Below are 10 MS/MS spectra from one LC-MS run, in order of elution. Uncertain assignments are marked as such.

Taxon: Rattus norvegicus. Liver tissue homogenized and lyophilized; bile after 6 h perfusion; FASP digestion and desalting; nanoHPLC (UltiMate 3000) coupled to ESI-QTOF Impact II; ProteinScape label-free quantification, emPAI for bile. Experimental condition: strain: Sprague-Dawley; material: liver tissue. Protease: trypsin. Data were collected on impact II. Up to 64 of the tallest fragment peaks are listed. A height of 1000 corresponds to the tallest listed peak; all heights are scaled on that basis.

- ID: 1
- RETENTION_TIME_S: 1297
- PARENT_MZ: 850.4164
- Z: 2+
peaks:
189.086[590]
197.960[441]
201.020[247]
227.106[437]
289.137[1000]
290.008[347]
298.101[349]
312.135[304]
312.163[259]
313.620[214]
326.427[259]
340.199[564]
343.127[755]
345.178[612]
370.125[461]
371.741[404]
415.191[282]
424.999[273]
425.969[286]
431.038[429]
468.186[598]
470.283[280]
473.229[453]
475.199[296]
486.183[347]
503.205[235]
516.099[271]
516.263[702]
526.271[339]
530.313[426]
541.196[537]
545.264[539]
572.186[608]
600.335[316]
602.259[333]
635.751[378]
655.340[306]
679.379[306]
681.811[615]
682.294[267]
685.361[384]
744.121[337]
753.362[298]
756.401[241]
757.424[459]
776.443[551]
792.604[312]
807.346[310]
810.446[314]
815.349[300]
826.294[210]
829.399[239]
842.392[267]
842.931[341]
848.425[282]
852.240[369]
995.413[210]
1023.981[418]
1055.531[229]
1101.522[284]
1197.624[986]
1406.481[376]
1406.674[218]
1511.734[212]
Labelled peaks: b2 189.086; y3-NH3 312.163; b5-NH3 486.183; b5 503.205; y7 756.401; y11 1197.624; y14 1511.734
Proposed sequence: TSANEPSEKDALQPGR
Confidence: 60%

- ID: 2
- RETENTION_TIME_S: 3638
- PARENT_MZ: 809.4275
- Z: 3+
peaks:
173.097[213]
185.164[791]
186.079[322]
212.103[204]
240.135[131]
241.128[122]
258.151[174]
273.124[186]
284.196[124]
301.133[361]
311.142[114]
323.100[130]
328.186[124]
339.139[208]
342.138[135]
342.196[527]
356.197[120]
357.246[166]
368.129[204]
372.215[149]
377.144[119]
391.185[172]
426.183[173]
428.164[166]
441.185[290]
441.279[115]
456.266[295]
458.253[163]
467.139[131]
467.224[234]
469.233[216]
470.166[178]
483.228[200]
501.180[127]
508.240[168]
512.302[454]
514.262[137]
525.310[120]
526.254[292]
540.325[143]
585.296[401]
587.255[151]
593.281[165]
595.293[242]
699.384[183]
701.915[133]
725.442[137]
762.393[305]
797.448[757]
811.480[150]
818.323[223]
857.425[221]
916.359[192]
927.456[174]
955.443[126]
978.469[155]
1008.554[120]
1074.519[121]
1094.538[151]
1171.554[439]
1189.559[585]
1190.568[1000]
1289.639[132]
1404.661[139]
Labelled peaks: a2 185.164; AVL internal 284.196; LDV internal 328.186; y4-NH3 458.253; y11^2+ 595.293; y7 762.393; b9 797.448; y9 978.469; y10-H2O 1074.519; y11-H2O 1171.554; y11 1189.559
Proposed sequence: LVGQGATAVLLDVPNSEGETEAKK
Confidence: 60%

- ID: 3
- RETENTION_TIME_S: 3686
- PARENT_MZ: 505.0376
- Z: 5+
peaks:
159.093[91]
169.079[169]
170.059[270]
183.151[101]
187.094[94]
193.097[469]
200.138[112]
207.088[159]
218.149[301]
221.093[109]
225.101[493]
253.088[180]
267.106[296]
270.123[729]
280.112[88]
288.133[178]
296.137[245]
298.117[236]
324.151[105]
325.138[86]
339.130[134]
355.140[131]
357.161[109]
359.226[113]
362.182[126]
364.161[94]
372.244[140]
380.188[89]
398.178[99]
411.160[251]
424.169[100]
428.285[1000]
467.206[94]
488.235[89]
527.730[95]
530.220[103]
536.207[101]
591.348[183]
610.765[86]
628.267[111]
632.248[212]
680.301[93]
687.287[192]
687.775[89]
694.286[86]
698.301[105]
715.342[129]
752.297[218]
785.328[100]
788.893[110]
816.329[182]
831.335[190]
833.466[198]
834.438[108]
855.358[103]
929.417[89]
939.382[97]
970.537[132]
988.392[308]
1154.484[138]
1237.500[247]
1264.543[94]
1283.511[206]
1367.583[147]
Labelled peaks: Imm-W 159.093; y2-H2O 200.138; y2 218.149; a2 288.133; b2-H2O 298.117; b3-H2O 355.140; HEL-H2O internal 362.182; PEH internal 364.161; HEL internal 380.188; y4 428.285; b4 536.207; y5 591.348; b6 694.286; y13^2+ 788.893; b7 831.335; y7 833.466; y8 970.537
Proposed sequence: EWGYASHNGPEHWHELYPIAK
Confidence: 90%
Molecular formula: C118H157N31O32 | Monoisotopic mass: 2520.1611 Da

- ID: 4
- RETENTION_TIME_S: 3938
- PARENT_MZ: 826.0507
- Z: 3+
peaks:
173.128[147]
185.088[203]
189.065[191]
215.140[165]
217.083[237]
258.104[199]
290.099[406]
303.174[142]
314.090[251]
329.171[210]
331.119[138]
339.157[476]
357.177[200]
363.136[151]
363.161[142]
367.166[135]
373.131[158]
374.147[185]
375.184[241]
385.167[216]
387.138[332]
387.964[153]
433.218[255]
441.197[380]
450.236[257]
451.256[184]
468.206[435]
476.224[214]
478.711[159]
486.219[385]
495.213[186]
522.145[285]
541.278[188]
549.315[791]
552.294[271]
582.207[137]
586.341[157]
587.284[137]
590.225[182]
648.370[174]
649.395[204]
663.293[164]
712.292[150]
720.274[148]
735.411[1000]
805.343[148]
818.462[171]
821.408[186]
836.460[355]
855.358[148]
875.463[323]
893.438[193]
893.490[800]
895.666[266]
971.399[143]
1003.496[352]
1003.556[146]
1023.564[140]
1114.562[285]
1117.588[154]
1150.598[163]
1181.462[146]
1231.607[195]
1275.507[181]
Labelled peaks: b3 290.099; y2 303.174; LQD internal 357.177; b4-H2O 385.167; y3-NH3 433.218; b5-H2O 486.219; y4 549.315; y5 648.370; y6 735.411; y7-H2O 818.462; y7 836.460; y8-H2O 875.463; y8 893.490; y10 1150.598
Proposed sequence: SDSLTLQDESYSEQGTSVVFQR
Confidence: 90%
Molecular formula: C104H162N28O42 | Monoisotopic mass: 2475.1401 Da

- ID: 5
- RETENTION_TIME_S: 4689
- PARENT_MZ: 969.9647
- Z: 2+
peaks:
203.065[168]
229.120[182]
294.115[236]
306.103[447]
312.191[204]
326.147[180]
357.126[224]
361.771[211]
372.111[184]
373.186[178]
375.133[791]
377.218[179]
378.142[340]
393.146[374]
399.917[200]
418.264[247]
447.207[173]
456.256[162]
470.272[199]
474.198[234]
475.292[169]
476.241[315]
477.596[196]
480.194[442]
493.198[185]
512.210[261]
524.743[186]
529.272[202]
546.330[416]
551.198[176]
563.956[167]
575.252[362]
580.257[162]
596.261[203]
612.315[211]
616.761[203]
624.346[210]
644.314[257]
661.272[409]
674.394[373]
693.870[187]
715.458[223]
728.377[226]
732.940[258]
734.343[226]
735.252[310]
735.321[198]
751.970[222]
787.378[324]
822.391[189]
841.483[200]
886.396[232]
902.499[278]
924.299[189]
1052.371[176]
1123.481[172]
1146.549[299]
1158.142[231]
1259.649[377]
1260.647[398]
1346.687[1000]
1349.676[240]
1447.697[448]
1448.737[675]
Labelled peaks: b4-H2O 375.133; b4 393.146; b5-H2O 474.198; y4 475.292; y5 546.330; b6-H2O 575.252; y6 674.394; y8 902.499; y10 1146.549; y11 1259.649; y11 isotope 1260.647; y12 1346.687
Proposed sequence: SSMSVTSLEDDLQASIQK
Confidence: 90%
Molecular formula: C79H135N21O33S | Monoisotopic mass: 1937.9252 Da

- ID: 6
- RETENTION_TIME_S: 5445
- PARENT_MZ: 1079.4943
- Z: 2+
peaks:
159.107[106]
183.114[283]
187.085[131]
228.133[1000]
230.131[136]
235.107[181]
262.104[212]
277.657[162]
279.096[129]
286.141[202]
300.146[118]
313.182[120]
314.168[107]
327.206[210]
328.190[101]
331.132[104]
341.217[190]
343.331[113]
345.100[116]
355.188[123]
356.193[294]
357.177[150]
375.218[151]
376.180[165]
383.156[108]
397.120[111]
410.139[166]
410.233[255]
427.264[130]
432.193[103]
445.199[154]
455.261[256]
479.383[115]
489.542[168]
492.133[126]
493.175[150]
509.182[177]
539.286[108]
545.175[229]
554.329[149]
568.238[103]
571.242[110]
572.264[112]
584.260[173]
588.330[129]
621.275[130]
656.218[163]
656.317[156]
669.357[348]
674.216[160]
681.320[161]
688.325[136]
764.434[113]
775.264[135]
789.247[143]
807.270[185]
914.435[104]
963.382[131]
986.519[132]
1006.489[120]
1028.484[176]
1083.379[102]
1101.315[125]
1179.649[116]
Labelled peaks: b2 228.133; b3 341.217; y3 375.218; a4 427.264; b4 455.261; b5 554.329; y5 669.357
Proposed sequence: VQLNVFDEQGDEDFFDLK
Confidence: 90%
Molecular formula: C97H140N22O34 | Monoisotopic mass: 2156.9902 Da

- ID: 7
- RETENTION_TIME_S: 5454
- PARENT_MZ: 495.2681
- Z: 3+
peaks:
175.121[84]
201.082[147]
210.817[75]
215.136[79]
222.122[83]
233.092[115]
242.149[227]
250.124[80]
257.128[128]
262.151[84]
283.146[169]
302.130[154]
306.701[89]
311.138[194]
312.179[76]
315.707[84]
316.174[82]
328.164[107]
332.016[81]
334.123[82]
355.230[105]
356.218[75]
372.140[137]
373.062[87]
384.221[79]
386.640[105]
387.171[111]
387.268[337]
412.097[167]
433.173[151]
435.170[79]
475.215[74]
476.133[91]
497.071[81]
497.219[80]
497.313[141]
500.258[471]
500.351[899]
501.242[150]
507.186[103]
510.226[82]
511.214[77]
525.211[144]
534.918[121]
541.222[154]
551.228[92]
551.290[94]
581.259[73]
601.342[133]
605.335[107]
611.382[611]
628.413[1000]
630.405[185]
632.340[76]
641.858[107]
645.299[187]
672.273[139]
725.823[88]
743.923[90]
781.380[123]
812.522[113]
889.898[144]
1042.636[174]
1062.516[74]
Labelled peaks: y1 175.121; a2 283.146; b2 311.138; y3 387.268; MTEA internal 433.173; y4 500.351; b4-H2O 525.211; y5-NH3 611.382; y5 628.413; b5 672.273; y7 812.522; y9 1042.636
Proposed sequence: FYMTEAIQLIVR
Confidence: 99%
Molecular formula: C69H110N16O18S | Monoisotopic mass: 1482.7905 Da

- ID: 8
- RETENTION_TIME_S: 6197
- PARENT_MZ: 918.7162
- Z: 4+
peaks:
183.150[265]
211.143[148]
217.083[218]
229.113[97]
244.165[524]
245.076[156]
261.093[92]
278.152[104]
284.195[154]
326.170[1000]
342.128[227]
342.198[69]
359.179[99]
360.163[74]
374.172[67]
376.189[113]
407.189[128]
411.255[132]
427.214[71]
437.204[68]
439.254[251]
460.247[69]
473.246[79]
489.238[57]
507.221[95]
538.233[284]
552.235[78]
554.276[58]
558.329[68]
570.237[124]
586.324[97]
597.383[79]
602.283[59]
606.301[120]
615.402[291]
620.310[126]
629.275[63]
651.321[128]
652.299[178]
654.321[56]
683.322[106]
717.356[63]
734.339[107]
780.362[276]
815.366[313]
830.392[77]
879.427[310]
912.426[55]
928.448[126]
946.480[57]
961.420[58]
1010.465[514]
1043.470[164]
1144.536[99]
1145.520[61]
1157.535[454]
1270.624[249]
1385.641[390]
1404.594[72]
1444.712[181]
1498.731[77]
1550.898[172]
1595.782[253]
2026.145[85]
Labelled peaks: y2 244.165; y4 460.247; b11-H2O^2+ 629.275; b6 652.299; b7 815.366; b8 928.448; b9 1043.470; b10 1144.536; b12 1404.594; y19 2026.145
Proposed sequence: HTIQGDYIDTMEEIADLVGVRPNLLSLAFTDPK
Confidence: 90%
Molecular formula: C163H259N41O53S | Monoisotopic mass: 3670.8553 Da

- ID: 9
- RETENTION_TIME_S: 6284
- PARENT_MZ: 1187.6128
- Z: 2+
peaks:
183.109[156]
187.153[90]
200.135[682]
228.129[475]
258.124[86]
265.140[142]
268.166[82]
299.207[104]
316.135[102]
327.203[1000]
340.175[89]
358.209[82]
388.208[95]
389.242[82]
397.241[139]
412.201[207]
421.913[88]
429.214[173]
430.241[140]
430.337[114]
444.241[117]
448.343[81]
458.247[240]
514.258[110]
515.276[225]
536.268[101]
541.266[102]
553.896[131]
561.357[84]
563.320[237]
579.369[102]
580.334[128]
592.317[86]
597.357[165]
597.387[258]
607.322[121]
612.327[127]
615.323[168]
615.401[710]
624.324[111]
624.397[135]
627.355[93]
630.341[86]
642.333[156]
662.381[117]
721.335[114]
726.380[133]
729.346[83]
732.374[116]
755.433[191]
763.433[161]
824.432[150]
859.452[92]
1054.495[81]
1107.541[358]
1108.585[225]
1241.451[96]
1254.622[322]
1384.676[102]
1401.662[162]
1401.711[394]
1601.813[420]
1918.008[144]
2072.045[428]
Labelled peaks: a3 299.207; b3 327.203; b4 458.247; y5 563.320; b6-H2O 642.333; y6 662.381; y7 763.433; y12 1254.622; y13-NH3 1384.676; y13 1401.711; y15 1601.813
Proposed sequence: NLVMTTLSLFFAGSETVSSTLR
Confidence: 90%
Molecular formula: C105H172N26O34S | Monoisotopic mass: 2373.2250 Da

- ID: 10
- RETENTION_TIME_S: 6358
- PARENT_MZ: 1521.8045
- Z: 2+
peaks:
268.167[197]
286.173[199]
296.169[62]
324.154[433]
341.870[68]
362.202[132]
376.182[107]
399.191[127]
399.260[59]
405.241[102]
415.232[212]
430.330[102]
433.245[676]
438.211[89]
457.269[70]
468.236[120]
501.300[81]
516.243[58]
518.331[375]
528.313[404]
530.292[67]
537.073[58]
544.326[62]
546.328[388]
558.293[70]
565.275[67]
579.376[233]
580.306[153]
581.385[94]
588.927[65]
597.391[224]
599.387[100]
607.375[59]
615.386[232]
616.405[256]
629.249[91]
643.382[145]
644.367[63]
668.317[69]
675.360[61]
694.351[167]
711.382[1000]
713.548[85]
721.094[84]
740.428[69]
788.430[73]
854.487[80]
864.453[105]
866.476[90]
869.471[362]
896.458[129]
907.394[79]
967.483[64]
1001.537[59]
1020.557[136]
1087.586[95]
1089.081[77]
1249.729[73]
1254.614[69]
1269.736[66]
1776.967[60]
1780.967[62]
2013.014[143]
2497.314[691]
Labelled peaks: b3-H2O 268.167; b3 286.173; PPE internal 324.154; b4-H2O 415.232; b4 433.245; a5 518.331; b5-H2O 528.313; b5 546.328; y4 580.306; a6 615.386; b6 643.382; b7 740.428; y8 864.453; b8 869.471; y19-H2O^2+ 1001.537; y10 1020.557; y21^2+ 1087.586; y24 2497.314
Proposed sequence: ATLFLPPEPGPFPGIIDLFGVGGGLLEYR
Confidence: 90%
Molecular formula: C147H220N32O38 | Monoisotopic mass: 3041.6266 Da